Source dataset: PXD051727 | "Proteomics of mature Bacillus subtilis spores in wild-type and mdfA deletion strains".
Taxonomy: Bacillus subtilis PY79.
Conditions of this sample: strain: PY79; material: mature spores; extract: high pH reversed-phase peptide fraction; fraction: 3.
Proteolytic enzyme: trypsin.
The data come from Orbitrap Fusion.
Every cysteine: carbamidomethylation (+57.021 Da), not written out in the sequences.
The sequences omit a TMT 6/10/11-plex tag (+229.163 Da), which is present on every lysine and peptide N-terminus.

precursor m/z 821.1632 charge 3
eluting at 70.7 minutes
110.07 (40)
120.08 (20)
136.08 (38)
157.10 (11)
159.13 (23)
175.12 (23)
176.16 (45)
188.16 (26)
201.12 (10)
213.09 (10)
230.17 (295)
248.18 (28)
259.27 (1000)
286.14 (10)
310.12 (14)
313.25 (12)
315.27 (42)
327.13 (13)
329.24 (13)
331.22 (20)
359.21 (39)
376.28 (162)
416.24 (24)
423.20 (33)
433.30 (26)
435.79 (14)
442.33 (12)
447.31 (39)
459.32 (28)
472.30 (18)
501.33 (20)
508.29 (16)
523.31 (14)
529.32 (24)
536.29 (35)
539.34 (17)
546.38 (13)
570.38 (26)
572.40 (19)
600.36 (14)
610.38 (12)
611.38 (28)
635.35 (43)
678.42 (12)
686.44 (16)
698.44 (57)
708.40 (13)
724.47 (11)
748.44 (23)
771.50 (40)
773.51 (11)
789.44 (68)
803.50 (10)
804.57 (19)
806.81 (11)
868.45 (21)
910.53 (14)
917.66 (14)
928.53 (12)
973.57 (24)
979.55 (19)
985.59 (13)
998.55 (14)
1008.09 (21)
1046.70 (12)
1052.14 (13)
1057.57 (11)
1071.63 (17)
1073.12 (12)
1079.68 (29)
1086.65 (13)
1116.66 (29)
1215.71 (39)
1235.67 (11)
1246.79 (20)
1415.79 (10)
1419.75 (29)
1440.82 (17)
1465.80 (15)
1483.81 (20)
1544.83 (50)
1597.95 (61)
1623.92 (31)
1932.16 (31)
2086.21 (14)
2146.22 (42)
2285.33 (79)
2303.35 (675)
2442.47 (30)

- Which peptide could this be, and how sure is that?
  1. EGIAKEEAEELKAK, secure

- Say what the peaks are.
  tag ion	230.17
y1	376.28
b10	1544.83
b7	1215.71
b1	359.21
y2	447.31
b3	529.32
b2	416.24
b12 2+	1008.09
a3	501.33
a1	331.22
y7	1246.79
y3	804.57
b13	2086.21
y4	917.66
b4	600.36
b9 2+	708.40
y13 2+	1052.14
b6	1086.65
y5	1046.70
b9	1415.79

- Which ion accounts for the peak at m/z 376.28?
  The peak at m/z 376.28 is assigned to y1, which represents the last residue (K), charge 1+.

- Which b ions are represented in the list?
  b1, b2, b3, b4, b6, b7, b9, b10, b12 and b13.

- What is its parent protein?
  Large ribosomal subunit protein bL12 (rplL, P02394), residues 99 to 112.

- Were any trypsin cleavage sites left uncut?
  2 altogether: after K5 and K12.